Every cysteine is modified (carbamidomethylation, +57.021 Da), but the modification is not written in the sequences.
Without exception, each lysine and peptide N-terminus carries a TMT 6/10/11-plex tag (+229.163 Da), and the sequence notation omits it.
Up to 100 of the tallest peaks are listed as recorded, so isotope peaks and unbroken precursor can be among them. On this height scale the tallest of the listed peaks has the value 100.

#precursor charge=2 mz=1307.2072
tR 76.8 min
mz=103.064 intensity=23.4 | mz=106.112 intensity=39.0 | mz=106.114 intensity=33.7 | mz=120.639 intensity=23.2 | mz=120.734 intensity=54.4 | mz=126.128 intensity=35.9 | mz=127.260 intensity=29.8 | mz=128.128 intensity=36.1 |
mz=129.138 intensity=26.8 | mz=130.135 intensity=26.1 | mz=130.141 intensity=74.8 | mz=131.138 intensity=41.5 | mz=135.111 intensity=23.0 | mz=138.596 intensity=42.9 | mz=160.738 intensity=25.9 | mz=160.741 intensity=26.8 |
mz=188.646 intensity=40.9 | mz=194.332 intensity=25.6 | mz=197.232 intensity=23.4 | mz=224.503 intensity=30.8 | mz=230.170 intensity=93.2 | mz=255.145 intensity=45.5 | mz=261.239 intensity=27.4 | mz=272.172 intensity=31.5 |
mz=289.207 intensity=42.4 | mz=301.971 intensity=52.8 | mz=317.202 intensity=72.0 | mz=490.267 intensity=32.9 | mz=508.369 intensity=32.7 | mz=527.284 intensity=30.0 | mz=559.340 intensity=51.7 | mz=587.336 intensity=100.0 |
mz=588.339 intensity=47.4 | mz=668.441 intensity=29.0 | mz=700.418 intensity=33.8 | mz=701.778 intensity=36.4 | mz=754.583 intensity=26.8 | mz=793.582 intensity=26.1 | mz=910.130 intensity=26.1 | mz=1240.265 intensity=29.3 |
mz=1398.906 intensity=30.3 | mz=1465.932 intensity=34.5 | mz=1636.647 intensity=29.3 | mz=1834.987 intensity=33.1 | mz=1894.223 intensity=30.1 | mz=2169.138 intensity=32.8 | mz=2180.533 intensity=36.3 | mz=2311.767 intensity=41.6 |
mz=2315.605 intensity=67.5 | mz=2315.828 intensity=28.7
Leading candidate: SVGNIVTGTDQQTDVVIASGGLPR
P(correct): 0.60
Lower-ranked matches: other (confidence 0.40)
Observed mass: 2612.400 Da
Assignments: 126.128 is reporter; 128.128 is reporter; 129.138 is reporter; 130.135 is reporter; 130.141 is reporter; 131.138 is reporter; 230.170 is whole tag; 255.145 is y2-NH3; 272.172 is y2; 289.207 is a1; 317.202 is b1; 559.340 is a4; 587.336 is b4; 588.339 is b4 M+1; 700.418 is b5

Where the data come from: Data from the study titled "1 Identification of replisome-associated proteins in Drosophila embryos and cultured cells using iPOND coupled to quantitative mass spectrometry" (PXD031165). The sample originates from Drosophila melanogaster. Conditions of this sample: material: whole embryos; time: 3-5 h after egg laying (post-MZT); extract: iPOND streptavidin pull-down of EdU-labelled nascent chromatin; multiplexed conditions: EdU pulse and thymidine chase replicates. Digested with trypsin. Fragmented by HCD.